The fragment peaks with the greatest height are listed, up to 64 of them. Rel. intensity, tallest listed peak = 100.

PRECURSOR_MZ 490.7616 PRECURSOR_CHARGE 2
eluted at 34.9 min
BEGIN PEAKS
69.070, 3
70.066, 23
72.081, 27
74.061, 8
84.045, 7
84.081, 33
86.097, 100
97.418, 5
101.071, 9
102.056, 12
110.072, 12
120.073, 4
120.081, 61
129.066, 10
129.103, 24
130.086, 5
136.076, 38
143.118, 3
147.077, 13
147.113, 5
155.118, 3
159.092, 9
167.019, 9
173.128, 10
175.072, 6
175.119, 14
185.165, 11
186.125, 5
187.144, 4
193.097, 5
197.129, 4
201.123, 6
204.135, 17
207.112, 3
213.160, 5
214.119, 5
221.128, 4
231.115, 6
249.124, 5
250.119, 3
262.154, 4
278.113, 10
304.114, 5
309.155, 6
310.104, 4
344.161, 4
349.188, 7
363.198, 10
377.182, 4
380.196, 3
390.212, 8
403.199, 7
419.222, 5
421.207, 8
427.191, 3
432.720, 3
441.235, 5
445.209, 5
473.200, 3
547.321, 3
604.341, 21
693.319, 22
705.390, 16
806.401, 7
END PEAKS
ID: GAFTGAITSR
Probability correct: 99%
Chemical formula: C42H69N13O14
Monoisotopic mass: 979.5087 Da
Share of listed intensity explained: 38%
Backbone bonds with an ion: 7 of 9
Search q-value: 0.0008
Neutral mass: 979.509 Da
Fragment assignments:
BEGIN PEAKS
69.070, 3 [?]
70.066, 23 [?]
72.081, 27 [?]
74.061, 8 [T immonium]
84.045, 7 [?]
84.081, 33 [?]
86.097, 100 [L/I immonium]
97.418, 5 [?]
101.071, 9 [a2]
102.056, 12 [?]
110.072, 12 [?]
120.073, 4 [?]
120.081, 61 [F immonium]
129.066, 10 [b2]
129.103, 24 [?]
130.086, 5 [?]
136.076, 38 [?]
143.118, 3 [?]
147.077, 13 [?]
147.113, 5 [?]
155.118, 3 [?]
159.092, 9 [?]
167.019, 9 [?]
173.128, 10 [?]
175.072, 6 [?]
175.119, 14 [y1]
185.165, 11 [?]
186.125, 5 [?]
187.144, 4 [?]
193.097, 5 [?]
197.129, 4 [?]
201.123, 6 [?]
204.135, 17 [?]
207.112, 3 [?]
213.160, 5 [?]
214.119, 5 [?]
221.128, 4 [?]
231.115, 6 [?]
249.124, 5 [?]
250.119, 3 [?]
262.154, 4 [y2]
278.113, 10 [?]
304.114, 5 [?]
309.155, 6 [?]
310.104, 4 [?]
344.161, 4 [?]
349.188, 7 [a4]
363.198, 10 [y3]
377.182, 4 [b4]
380.196, 3 [?]
390.212, 8 [?]
403.199, 7 [?]
419.222, 5 [?]
421.207, 8 [?]
427.191, 3 [?]
432.720, 3 [?]
441.235, 5 [?]
445.209, 5 [?]
473.200, 3 [?]
547.321, 3 [y5]
604.341, 21 [y6]
693.319, 22 [?]
705.390, 16 [y7]
806.401, 7 [b9]
END PEAKS

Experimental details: The digestion used trypsin. The measurements used Q Exactive as the mass spectrometer and HCD for fragmentation.